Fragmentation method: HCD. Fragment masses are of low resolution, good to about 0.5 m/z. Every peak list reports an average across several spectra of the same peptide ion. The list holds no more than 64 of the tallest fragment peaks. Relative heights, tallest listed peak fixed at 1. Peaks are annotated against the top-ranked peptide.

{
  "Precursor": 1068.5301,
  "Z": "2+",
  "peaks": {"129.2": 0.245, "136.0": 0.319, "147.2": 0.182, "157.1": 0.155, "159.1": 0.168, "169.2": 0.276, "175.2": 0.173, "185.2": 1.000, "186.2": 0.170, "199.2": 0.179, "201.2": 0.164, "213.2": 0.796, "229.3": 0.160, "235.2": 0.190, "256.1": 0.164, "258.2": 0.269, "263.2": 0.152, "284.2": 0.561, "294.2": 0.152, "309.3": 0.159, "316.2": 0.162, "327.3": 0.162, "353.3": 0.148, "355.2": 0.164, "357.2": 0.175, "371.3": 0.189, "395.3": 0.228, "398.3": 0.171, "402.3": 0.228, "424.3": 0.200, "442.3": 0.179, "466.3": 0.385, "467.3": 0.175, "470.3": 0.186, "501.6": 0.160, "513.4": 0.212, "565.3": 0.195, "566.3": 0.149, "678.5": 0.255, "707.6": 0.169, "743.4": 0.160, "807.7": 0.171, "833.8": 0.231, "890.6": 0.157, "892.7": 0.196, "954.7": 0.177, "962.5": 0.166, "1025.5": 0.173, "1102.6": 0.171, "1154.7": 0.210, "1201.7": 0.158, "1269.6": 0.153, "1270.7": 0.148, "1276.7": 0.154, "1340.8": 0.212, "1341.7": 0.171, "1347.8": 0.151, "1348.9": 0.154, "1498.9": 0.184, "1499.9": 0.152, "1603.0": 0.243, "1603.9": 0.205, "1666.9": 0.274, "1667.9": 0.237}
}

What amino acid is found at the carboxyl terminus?
K, that is, lysine.

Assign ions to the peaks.
y1 +K at 147.2 | y2 +M[Oxidation] at 294.2 | y3 +T at 395.3 | y4 +A at 466.3 | y5 +V at 565.3 | y6 +L at 678.5 | y8 +FE at 954.7 | y9 +A at 1025.5 | y10 +E at 1154.7 | y11 +D at 1269.6 | y12 +A at 1340.8 | y16 at 1666.9 | y19++ +AAD at 962.5 | b2 +VI at 213.2 | b3 +A at 284.2 | b4 +A at 355.2 | b5 +D at 470.3 | y1-H2O at 129.2 | b8-H2O at 707.6 | a2 at 185.2 | a3 at 256.1 | a4 at 327.3 | a5 at 442.3 | y11 isotope at 1270.7 | y12 isotope at 1341.7 | y16 isotope at 1667.9

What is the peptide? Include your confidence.
VIAADPASAADEAFELVATM[Oxidation]K [0.99]

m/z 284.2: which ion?
m/z 284.2 is due to b3, that is, the first 3 residues (VIA), charge 1+.

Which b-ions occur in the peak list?
b2, b3, b4 and b5.

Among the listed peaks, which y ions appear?
y1, y2, y3, y4, y5, y6, y8, y9, y10, y11, y12, y16 and y19.

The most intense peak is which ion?
That's a2 at m/z 185.2, in other words the first 2 residues (VI), charge 1+, minus CO.